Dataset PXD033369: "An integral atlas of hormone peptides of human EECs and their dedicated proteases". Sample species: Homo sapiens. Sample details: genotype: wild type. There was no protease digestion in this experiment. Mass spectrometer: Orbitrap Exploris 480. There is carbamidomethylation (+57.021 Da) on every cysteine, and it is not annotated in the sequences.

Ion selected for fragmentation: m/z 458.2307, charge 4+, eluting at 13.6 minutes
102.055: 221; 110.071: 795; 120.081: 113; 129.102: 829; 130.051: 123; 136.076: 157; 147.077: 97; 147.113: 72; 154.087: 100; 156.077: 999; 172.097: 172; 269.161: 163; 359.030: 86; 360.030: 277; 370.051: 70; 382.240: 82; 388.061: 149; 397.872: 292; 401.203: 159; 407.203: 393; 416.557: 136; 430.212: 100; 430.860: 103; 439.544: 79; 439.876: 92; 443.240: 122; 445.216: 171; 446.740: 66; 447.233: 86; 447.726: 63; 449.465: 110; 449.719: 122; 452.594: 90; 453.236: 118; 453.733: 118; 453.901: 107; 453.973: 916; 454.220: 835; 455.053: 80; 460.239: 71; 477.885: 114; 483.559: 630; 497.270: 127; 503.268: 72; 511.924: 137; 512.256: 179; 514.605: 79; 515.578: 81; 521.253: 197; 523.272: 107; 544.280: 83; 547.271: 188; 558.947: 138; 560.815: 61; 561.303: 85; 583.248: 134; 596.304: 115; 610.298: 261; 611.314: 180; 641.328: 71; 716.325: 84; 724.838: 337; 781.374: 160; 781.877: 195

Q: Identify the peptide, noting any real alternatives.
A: [Gln->pyro-Glu]-QARDENKRTHNDIIH
Probability: 99%
Not ruled out: none in contention

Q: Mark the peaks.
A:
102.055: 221 imm(E); 110.071: 795 imm(H); 120.081: 113 none; 129.102: 829 none; 130.051: 123 none; 136.076: 157 none; 147.077: 97 none; 147.113: 72 none; 154.087: 100 none; 156.077: 999 y1; 172.097: 172 none; 269.161: 163 y2; 359.030: 86 none; 360.030: 277 none; 370.051: 70 none; 382.240: 82 y3; 388.061: 149 none; 397.872: 292 none; 401.203: 159 none; 407.203: 393 b10 3+; 416.557: 136 y10 3+; 430.212: 100 none; 430.860: 103 none; 439.544: 79 none; 439.876: 92 none; 443.240: 122 none; 445.216: 171 b11 3+; 446.740: 66 none; 447.233: 86 none; 447.726: 63 none; 449.465: 110 none; 449.719: 122 none; 452.594: 90 none; 453.236: 118 none; 453.733: 118 none; 453.901: 107 none; 453.973: 916 p-NH3 4+; 454.220: 835 p-NH3 4+ iso1; 455.053: 80 none; 460.239: 71 none; 477.885: 114 none; 483.559: 630 b12 3+; 497.270: 127 y4; 503.268: 72 y8 2+; 511.924: 137 none; 512.256: 179 none; 514.605: 79 none; 515.578: 81 none; 521.253: 197 b13 3+; 523.272: 107 none; 544.280: 83 none; 547.271: 188 none; 558.947: 138 b14 3+; 560.815: 61 none; 561.303: 85 none; 583.248: 134 b5; 596.304: 115 none; 610.298: 261 b10 2+; 611.314: 180 y5; 641.328: 71 none; 716.325: 84 b12-NH3 2+; 724.838: 337 b12 2+; 781.374: 160 b13 2+; 781.877: 195 b13 2+ iso1

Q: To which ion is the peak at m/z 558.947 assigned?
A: m/z 558.947 = b14 3+; the first 14 residues (QARDENKRTHNDII), charge 3+.

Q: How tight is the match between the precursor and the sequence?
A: With a calculated m/z of 458.2305, the error comes to +0.5 ppm.

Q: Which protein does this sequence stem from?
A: Ezrin (EZR, P15311), residues 540 to 554.

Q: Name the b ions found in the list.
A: b5, b10, b11, b12, b13 and b14.